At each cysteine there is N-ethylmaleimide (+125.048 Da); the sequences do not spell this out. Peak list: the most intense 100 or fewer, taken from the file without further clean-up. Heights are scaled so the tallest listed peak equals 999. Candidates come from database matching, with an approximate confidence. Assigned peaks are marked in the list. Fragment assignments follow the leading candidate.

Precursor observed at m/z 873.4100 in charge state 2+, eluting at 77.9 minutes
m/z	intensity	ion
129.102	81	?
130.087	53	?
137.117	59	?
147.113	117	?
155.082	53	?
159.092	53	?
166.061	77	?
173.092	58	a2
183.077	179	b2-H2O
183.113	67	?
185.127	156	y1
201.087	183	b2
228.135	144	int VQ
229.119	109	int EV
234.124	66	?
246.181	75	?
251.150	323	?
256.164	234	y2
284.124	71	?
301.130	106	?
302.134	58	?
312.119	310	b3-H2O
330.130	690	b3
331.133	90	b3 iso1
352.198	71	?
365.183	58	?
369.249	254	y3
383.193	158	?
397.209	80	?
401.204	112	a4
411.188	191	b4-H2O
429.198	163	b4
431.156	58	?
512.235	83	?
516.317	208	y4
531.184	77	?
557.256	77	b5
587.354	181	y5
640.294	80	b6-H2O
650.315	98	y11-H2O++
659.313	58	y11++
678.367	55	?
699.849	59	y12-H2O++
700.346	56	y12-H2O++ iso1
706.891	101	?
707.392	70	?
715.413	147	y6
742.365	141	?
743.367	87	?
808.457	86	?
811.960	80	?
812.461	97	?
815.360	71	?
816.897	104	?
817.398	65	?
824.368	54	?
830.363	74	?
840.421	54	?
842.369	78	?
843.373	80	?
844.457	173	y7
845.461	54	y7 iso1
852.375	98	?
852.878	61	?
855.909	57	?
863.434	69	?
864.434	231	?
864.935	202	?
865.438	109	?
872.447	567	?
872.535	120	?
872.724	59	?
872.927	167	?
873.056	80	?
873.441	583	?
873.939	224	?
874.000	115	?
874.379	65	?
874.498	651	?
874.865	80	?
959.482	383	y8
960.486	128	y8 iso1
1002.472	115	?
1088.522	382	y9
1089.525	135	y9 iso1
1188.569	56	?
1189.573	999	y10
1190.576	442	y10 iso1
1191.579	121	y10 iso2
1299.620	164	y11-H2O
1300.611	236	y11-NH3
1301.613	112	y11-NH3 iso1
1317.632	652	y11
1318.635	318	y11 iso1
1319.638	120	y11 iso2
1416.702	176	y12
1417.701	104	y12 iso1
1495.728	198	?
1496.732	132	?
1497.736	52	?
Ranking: {"EAEVQTEDEQAFLAR[Label:13C(6)15N(4)]": "fairly confident, 90%"}
Modifications: a heavy SILAC label on R15 | Calculated mass: 1744.8143 Da | Precursor error: -5.1 ppm | Bonds covered: 13 of 14 | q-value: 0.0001 | Neutral mass: 1744.805 Da

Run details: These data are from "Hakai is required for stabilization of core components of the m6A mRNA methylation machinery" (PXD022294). Sample origin: Drosophila melanogaster. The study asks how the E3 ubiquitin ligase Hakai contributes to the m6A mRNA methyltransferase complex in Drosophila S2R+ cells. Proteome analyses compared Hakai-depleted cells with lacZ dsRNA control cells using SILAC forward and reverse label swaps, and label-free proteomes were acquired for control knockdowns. Sample details: strain: S2R+; material: cells; silac mix: Hakai knockdown (heavy) vs lacZ control knockdown (light), forward. Protease: trypsin. The instrument was Q Exactive Plus, and the fragmentation method was HCD.